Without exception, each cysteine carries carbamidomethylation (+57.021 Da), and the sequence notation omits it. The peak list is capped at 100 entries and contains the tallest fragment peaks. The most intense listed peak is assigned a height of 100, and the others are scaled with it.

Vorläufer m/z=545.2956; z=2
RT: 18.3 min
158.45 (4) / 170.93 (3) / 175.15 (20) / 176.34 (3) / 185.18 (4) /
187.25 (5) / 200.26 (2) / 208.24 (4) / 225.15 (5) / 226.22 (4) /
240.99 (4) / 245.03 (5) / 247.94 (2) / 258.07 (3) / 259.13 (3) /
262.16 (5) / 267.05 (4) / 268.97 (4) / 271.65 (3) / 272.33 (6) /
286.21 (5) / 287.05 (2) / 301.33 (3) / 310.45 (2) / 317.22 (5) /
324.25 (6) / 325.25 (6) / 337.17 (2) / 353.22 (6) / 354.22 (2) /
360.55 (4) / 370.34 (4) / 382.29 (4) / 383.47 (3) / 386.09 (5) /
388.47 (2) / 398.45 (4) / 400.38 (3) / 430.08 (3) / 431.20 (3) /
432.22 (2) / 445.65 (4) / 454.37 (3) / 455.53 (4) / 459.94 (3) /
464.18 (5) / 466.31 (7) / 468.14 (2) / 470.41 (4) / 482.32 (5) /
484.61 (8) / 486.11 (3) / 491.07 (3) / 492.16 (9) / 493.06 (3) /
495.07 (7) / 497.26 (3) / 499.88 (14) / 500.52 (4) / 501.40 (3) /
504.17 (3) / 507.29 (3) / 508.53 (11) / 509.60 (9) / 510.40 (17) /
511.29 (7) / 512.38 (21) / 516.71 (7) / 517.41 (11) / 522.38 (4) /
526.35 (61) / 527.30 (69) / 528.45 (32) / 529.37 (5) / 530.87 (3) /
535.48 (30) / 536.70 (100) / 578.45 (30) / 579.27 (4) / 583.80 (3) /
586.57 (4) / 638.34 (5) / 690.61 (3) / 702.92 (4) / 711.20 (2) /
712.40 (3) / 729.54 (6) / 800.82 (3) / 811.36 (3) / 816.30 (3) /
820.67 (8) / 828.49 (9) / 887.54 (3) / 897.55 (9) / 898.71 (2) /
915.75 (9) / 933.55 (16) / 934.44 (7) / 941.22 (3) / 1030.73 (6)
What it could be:
1) RILEGCVSR: confident
Mods: only the fixed ones
Calculated monoisotopic mass: 1088.5761 Da
Matched intensity: 28%
Bonds covered: 4 of 8
Interpreted peaks:
- precursor-H2O²⁺, 536.70
- y5, 578.45
- b4, 512.38
- y1, 175.15
- y8, 933.55
- b7, 828.49
- b8-H2O, 897.55
- y8+i, 934.44
- y2, 262.16
- y5+i, 579.27
- b6-NH3, 712.40
- b8-H2O+i, 898.71

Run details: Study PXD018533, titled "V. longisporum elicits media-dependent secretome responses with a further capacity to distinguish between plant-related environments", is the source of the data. Sample origin: Verticillium longisporum. The protease here was trypsin. Mass spectrometer: LTQ Orbitrap Velos. Fragmentation method: CID. Low-resolution MS/MS; allow 0.5 m/z on fragment masses.